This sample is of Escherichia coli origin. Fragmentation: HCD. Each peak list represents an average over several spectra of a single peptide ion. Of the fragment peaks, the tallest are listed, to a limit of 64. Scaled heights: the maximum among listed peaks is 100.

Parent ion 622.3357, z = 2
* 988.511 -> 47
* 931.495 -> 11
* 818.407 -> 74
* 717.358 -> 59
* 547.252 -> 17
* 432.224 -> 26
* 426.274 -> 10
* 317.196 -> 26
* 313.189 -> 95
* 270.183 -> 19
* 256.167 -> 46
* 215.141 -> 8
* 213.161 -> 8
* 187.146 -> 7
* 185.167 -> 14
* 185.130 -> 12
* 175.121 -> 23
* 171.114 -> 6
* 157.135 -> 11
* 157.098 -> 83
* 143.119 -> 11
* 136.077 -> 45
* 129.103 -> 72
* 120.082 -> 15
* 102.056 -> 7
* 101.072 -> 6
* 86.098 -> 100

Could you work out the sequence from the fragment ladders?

Precursor at m/z 622.3357 and 2+, hence neutral mass 1242.657 Da.

From the C-terminus, the y series, with water plus one proton (19.018) as its origin:
y1 175.121: +156.103 = R
y3 317.196: +142.075 = perhaps A + A
y4 432.224: +115.028 = D
y5 547.252: +115.028 = D
y7 717.358: +170.106 = a gap that may be A + V, or G + L/I (this step gives no order)
y8 818.407: +101.049 = T
y9 931.495: +113.088 = L/I
y10 988.511: +57.016 = G
From: last y ion; to: whole peptide (MH+); difference: 255.15 = a gap that may be R + V (this step gives no order)

b series (read from the N-terminus; start 1.007, a proton):
b? 157.098: +156.091 = a gap that may be R, or G + V (this step gives no order)
b? 256.167: +99.069 = V
b? 313.189: +57.022 = G
b? 426.274: +113.085 = L/I

Partial sequence: <gap 156.091>VGLT<gap 170.106>DD<gap 142.075>R. Mass does not tell L from I, so L stands for either.

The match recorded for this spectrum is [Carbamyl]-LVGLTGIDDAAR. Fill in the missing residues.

- [Carbamyl]-L: calculated 156.090, observed 156.091
- GI: calculated 170.106, observed 170.106
- AA: calculated 142.074, observed 142.075
Peptide mass: 1242.657 Da (calculated).

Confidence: 0.99
Fragment matches:
ion	m/z
imm. L/I	86.098
b3	313.189
b1	157.098
y8	818.407
a1	129.103
y7	717.358
y10	988.511
b2	256.167
y3	317.196
y4	432.224
y1	175.121
internal VGL	270.183
y5	547.252
internal GL-CO	143.119
y9	931.495
b4	426.274
internal LT	215.141
internal LT-CO	187.146
internal GL	171.114